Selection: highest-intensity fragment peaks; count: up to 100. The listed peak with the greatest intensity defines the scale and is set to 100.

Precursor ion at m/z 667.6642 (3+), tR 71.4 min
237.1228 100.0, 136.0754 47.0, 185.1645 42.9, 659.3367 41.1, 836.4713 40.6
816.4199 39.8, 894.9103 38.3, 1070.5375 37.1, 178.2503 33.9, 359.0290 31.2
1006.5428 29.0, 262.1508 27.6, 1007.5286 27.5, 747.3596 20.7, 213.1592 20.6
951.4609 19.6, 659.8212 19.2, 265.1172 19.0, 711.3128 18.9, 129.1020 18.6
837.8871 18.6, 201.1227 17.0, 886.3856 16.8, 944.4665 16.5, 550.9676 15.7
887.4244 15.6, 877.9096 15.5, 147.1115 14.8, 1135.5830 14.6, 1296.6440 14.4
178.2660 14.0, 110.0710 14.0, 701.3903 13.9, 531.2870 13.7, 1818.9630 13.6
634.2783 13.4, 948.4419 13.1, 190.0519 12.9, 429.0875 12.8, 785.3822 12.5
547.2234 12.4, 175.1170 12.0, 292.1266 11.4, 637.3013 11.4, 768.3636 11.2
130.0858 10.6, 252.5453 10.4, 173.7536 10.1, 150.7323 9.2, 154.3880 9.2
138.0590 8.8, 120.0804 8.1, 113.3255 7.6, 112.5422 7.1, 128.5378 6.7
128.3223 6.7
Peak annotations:
175.1170 y1
262.1508 y2
634.2783 y5
747.3596 y6
1007.5286 y8
1135.5830 y9
837.8871 y14^2
894.9103 y15^2
951.4609 y16^2
213.1592 b2
785.3822 y13-H2O^2
185.1645 a2
110.0710 imm. H
120.0804 imm. F
Matches:
  VLNSNSNHQFLLQEDSR: 0.99
Modified residues: none
Calculated monoisotopic mass: 1999.9712 Da
Precursor mass error: -0.2 ppm
Bond coverage: 9 of 16

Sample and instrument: Recorded for this sample: organism: Saccharomyces cerevisiae. The protease here was trypsin. The spectra were recorded with HCD fragmentation.